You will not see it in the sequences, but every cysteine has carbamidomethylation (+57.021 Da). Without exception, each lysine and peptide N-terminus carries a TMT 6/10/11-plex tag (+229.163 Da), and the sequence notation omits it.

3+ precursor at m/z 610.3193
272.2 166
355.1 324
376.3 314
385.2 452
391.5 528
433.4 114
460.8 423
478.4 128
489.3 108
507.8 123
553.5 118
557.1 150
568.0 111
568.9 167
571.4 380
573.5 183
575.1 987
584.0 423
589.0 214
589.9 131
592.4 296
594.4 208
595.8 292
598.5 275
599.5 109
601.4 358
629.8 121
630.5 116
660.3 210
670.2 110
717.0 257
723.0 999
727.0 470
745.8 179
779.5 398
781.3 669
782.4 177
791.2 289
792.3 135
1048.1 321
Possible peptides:
1. AEETMEQPLWIPR (99%)
Calculated monoisotopic mass: 1827.9392 Da | Precursor error: -1.7 ppm | Explained intensity: 44% | Protein: Platelet-activating factor acetylhydrolase 2, cytoplasmic (PAFAH2, Q99487) | Location: 43-55 | Protein's organism: Homo sapiens | Stretches of unproven order: A1-T4, P12-R13
Fragment matches: 723.0 [b10++] | 781.3 [y6] | 391.5 [y6++] | 385.2 [y3] | 460.8 [b6++] | 779.5 [b11++] | 571.4 [y4] | 791.2 [b5] | 660.3 [b4] | 573.5 [b8++] | 782.4 [y6 iso1] | 272.2 [y2] | 792.3 [b5 iso1] | 629.8 [b9++]

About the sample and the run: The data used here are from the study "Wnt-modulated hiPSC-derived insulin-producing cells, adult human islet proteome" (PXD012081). The analysed material came from Homo sapiens. The study tests whether modulating Wnt signalling (WNT3A, WNT4, WNT5A, WNT5B, WNT5A plus WNT5B, or the tankyrase inhibitor G007-LK) helps hiPSC-derived stage 7 insulin-producing cells mature toward adult human islets. Cells from three hiPSC lines at stages S6, S7 day 7, S7 day 14 and Wnt-modulated S7 cells, together with pooled adult human islets, were compared by TMT 11-plex global proteomics. Each LC-MS run is one basic-pH fraction of a multiplexed pool, so each run holds all conditions. Conditions of this sample: run type: fraction series; material: hiPSC-derived pancreatic endocrine cells and adult pancreatic islets (mixed in TMT pool); extract: basic pH reversed-phase peptide fraction. Digested with trypsin. Spectra from Orbitrap Fusion, fragmentation method CID. MS2 resolution: low (0.5 m/z tolerance).